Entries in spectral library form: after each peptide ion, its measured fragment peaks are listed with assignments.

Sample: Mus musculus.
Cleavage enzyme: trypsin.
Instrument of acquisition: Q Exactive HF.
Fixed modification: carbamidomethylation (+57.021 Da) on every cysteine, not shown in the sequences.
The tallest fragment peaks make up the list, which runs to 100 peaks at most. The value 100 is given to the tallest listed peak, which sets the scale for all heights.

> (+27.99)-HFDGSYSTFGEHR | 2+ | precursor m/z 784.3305
110.072;85 immonium H,
120.081;15 immonium F,
129.102;5,
136.076;36 immonium Y,
138.066;14 a1,
140.071;5,
156.077;5,
166.061;100 b1,
175.119;30 y1,
183.149;6,
213.087;3,
225.099;4,
252.146;6,
253.093;10,
257.139;11,
267.126;4,
285.135;19 a2,
295.119;11 b2-H2O,
295.152;6 y2-NH3,
299.138;4,
306.118;2,
312.178;35 y2,
313.129;19 b2,
335.148;2,
336.118;5,
338.160;5,
366.177;3,
372.142;3,
382.151;7,
389.146;3,
400.162;6 a3,
410.146;8 b3-H2O,
428.157;20 b3,
463.230;2,
467.169;5 b4-H2O,
478.153;2,
481.215;3 y4-NH3,
485.178;10 b4,
495.184;2,
498.244;9 y4,
504.211;3,
510.196;5,
526.204;3,
533.228;2,
536.189;5,
544.216;2 a5,
563.734;2,
572.205;6 b5,
572.744;10,
585.282;2,
600.290;1,
628.288;5 y5-NH3,
634.273;2,
635.235;4,
642.247;11,
645.309;10 y5,
659.271;1,
677.811;5,
689.265;4,
702.320;1,
707.292;2,
717.264;3 b6-H2O,
719.326;1,
728.338;1,
746.362;10 y6,
755.330;10,
766.324;2,
773.364;2,
804.290;1 b7-H2O,
815.380;3 y7-H2O,
833.392;21 y7,
892.391;22,
905.354;1,
978.446;4 y8-H2O,
996.456;14 y8,
1007.419;13,
1019.385;1,
1065.457;1,
1083.486;11 y9,
1105.493;1,
1107.391;13,
1122.509;7,
1140.507;32 y10,
1144.476;9,
1175.538;1,
1237.526;9 y11-H2O,
1255.538;26 y11,
1354.611;2,
1384.602;1 y12-H2O,
1402.604;9 y12,
1412.589;4,
1549.638;7
Match confidence: 0.90